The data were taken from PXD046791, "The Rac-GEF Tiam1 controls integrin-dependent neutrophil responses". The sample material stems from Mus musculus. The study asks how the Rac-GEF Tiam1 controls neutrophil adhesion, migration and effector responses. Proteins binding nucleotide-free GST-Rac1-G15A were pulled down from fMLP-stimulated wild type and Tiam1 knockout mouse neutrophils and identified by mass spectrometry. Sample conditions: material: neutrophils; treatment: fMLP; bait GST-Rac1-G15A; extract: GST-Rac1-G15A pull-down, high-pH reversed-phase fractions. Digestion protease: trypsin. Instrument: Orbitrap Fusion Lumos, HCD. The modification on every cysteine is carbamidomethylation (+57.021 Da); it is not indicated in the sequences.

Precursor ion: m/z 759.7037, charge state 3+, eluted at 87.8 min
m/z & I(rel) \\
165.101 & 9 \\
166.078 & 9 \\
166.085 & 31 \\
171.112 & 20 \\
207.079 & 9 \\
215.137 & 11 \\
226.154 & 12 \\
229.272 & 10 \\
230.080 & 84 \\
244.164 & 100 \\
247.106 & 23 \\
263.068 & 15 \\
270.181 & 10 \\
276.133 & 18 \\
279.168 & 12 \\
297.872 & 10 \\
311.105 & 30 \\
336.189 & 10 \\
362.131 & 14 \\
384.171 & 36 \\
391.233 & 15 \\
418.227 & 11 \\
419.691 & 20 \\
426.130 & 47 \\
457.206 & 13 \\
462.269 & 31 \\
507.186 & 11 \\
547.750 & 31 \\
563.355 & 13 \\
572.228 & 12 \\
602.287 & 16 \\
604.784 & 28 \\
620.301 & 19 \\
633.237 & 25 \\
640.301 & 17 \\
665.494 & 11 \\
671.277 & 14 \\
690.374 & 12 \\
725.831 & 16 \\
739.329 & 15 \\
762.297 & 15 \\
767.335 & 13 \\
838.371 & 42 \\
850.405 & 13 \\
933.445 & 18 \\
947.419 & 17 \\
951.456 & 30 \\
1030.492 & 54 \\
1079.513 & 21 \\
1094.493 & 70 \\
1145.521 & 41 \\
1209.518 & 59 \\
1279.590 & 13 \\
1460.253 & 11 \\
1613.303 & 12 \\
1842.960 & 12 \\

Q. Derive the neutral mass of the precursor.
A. First m/z − 1.00728, then × 3: 2276.089 Da.

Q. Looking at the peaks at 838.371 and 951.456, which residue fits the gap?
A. Gap 113.085: leucine or isoleucine (L/I), residue mass 113.084.

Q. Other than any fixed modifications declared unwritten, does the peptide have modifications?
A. Yes. Mods: oxidation on M7.

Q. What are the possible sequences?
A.
1. FQSSAVM(+15.99)ALQEASEAYLVGLF [99%]

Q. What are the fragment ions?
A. 166.085 is y1, 276.133 is b2, 279.168 is y2, 336.189 is y3, 602.287 is b6-H2O, 620.301 is b6, 767.335 is b7, 838.371 is b8, 933.445 is b9-H2O, 951.456 is b9, 1079.513 is b10, 1279.590 is b12

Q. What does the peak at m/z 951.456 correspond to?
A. The signal at m/z 951.456 is annotated b9: the first 9 residues (FQSSAVMAL), charge 1+.

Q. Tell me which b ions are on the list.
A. b2, b6, b7, b8, b9, b10 and b12.